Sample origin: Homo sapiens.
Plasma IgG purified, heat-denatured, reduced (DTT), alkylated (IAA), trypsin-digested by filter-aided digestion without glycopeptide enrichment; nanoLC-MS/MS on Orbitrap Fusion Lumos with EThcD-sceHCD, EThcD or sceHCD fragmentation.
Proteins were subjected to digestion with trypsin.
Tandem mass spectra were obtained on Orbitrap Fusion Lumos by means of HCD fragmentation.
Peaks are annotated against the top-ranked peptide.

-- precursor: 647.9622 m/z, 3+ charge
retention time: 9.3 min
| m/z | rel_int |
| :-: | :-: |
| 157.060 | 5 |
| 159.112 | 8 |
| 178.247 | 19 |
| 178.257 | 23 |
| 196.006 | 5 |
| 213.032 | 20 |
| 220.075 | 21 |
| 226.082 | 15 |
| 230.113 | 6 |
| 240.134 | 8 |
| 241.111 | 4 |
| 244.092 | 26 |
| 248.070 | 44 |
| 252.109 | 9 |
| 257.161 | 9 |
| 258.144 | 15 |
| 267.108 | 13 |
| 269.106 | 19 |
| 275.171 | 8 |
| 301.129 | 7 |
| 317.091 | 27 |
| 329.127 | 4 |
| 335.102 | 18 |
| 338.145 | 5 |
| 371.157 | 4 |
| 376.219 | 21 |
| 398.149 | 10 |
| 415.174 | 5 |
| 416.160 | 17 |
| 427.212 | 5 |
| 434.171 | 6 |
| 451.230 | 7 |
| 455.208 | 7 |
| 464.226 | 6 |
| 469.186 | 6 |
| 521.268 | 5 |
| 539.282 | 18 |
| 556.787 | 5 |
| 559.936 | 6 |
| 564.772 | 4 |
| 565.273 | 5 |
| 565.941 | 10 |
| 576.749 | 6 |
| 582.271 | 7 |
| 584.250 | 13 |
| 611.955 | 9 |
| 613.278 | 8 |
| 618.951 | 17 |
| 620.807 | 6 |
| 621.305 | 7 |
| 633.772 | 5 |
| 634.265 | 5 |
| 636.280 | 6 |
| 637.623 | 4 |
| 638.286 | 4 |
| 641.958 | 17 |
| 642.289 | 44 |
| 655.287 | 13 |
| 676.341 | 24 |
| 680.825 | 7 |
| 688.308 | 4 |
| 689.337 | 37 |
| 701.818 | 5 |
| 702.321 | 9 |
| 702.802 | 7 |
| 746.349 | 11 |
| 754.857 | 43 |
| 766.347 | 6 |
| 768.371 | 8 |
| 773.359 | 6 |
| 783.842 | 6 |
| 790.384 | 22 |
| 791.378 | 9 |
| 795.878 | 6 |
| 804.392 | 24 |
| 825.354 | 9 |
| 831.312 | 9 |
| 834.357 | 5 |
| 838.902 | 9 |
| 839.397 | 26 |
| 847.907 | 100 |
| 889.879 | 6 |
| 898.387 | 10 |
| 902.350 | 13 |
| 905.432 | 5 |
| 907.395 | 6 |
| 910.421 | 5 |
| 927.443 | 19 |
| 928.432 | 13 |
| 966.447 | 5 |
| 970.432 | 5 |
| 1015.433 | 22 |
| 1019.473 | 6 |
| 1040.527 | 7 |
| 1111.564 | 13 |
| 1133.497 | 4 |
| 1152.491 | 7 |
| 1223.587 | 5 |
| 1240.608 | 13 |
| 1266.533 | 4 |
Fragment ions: 275.171 (y2+ +QK) | 376.219 (y3+ +T) | 539.282 (y4+ +Y) | 676.341 (y5+ +H) | 790.384 (y6+ +N) | 927.443 (y7+ +H) | 464.226 (y7++) | 1040.527 (y8+ +L) | 1111.564 (y9+ +A) | 1240.608 (y10+ +E) | 620.807 (y10++) | 689.337 (y11++ +H) | 754.857 (y12++ +M) | 804.392 (y13++ +V) | 847.907 (y14++ +S) | 618.951 (y15+++ +C(+57.02)) | 248.070 (b2+ +SC(+57.02)) | 335.102 (b3+ +S) | 434.171 (b4+ +V) | 831.312 (b7+ +MHE) | 416.160 (b7++) | 902.350 (b8+ +A) | 1015.433 (b9+ +L) | 1152.491 (b10+ +H) | 576.749 (b10++) | 1266.533 (b11+ +N) | 633.772 (b11++) | 834.357 (b14++ +HYT) | 898.387 (b15++ +Q) | 257.161 (y2-H2O+) | 258.144 (y2-NH3+) | 521.268 (y4-H2O+) | 773.359 (y6-NH3+) | 910.421 (y7-NH3+) | 1223.587 (y10-NH3+) | 680.825 (y11-NH3++) | 746.349 (y12-NH3++) | 795.878 (y13-NH3++) | 838.902 (y14-H2O++) | 839.397 (y14-NH3++) | 317.091 (b3-H2O+) | 825.354 (b14-H2O++) | 889.879 (b15-NH3++) | 220.075 (a2+) | 641.958 (prec-H2O+++) | 642.289 (prec-NH3+++) | 230.113 (int(TQ)) | 241.111 (int(MH-CO)) | 252.109 (int(HN)) | 267.108 (int(HE)) | 269.106 (int(MH)) | 301.129 (int(HY)) | 338.145 (int(HEA)) | 398.149 (int(MHE)) | 415.174 (int(NHY)) | 451.230 (int(HEAL)) | 455.208 (int(SVMH)) | 469.186 (int(MHEA)) | 621.305 (y10++ 13C)
Peptide matches:
* SC(+57.02)SVMHEALHNHYTQK	0.99
Mods: carbamidomethylation on C2 | Backbone bonds with an ion: 15 of 15 | Observed mass: 1940.865 Da | Peptide ends: one end was not made by the enzyme | Order taken from the database: none